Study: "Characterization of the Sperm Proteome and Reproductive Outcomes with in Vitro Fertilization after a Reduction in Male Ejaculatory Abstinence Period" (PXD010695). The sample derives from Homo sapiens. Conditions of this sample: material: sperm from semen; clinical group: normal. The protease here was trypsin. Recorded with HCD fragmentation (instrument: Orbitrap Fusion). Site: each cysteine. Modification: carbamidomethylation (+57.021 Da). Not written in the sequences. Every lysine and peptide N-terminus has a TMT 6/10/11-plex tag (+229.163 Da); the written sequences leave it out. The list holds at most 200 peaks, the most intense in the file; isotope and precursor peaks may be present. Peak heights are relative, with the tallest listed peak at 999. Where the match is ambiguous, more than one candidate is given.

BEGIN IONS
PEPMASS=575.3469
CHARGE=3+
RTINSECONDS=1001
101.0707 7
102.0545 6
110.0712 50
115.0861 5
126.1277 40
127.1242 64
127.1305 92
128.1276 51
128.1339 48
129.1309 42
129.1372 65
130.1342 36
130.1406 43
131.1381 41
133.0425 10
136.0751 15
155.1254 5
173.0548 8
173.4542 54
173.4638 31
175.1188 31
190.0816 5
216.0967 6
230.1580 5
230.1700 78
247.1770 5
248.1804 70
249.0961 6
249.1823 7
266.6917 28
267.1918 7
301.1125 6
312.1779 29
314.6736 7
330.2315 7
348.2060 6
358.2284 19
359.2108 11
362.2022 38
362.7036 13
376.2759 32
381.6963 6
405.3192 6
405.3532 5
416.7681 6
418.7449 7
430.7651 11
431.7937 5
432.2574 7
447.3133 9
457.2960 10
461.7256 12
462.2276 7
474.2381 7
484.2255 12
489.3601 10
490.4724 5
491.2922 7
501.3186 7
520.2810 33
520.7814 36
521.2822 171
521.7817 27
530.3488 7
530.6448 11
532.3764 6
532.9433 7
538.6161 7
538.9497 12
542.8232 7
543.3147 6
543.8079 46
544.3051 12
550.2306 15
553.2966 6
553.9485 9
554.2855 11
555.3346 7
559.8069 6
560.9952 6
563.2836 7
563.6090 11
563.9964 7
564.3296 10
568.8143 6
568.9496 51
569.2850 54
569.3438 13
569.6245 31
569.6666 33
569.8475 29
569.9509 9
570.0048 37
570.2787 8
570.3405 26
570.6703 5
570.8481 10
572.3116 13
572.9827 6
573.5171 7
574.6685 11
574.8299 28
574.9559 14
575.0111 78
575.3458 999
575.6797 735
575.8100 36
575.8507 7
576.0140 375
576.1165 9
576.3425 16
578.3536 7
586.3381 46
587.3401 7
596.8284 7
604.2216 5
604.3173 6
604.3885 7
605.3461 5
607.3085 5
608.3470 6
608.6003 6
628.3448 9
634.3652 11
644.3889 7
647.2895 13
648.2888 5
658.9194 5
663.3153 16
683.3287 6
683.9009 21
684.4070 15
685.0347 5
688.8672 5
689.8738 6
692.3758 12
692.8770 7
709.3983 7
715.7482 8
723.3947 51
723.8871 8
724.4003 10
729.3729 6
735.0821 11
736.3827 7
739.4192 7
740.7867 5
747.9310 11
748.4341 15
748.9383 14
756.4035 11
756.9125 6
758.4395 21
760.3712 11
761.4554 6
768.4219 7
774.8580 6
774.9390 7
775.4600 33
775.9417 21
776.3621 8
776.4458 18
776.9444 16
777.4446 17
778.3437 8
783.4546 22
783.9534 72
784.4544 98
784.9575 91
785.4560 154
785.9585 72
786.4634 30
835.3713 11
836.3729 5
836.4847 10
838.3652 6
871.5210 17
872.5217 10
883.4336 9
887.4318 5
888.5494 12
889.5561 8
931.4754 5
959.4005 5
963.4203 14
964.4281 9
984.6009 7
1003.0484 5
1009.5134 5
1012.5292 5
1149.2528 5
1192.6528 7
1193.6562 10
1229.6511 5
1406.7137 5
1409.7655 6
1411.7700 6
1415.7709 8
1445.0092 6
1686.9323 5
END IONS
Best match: QVEHILNEKR
P(correct): 0.99
Molecular formula: C70[13C]8H132N20[15N]2O21
Intensity explained: 59%
Cleavages seen: 8 of 9
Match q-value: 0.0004
Observed mass: 1723.019 Da
Stretches of unproven order: N7-E8
Peak identities:
m/z 101.0707: immonium Q
m/z 102.0545: immonium E
m/z 110.0712: immonium H
m/z 126.1277: tag reporter
m/z 127.1242: tag reporter
m/z 127.1305: tag reporter
m/z 128.1276: tag reporter
m/z 128.1339: tag reporter
m/z 129.1309: tag reporter
m/z 129.1372: tag reporter
m/z 130.1342: tag reporter
m/z 130.1406: tag reporter
m/z 131.1381: tag reporter
m/z 175.1188: y_1
m/z 230.1700: cleaved tag
m/z 266.6917: y_2++
m/z 267.1918: y_2++ M+1
m/z 330.2315: a_1
m/z 358.2284: b_1
m/z 362.2022: b_4++
m/z 362.7036: b_4++ M+1
m/z 418.7449: b_5++
m/z 457.2960: b_2
m/z 501.3186: y_6++
m/z 532.3764: y_2
m/z 569.3438: prec-H2O+++
m/z 569.6666: prec-NH3+++
m/z 569.8475: y_7++
m/z 570.0048: prec-NH3+++ M+1
m/z 570.3405: prec-NH3+++ M+2
m/z 570.6703: prec-NH3+++ M+3
m/z 575.3458: prec+++
m/z 575.6797: prec+++ M+1
m/z 576.0140: prec+++ M+2
m/z 586.3381: b_3
m/z 587.3401: b_3 M+1
m/z 596.8284: b_8++
m/z 634.3652: y_8++
m/z 644.3889: y_3-NH3
m/z 683.9009: y_9++
m/z 684.4070: y_9++ M+1
m/z 723.3947: b_4
m/z 724.4003: b_4 M+1
m/z 758.4395: y_4-NH3
m/z 775.4600: y_4
m/z 836.4847: b_5
m/z 871.5210: y_5-NH3
m/z 872.5217: y_5-NH3 M+1
m/z 888.5494: y_5
m/z 889.5561: y_5 M+1
m/z 984.6009: y_6-NH3
m/z 1192.6528: b_8
m/z 1193.6562: b_8 M+1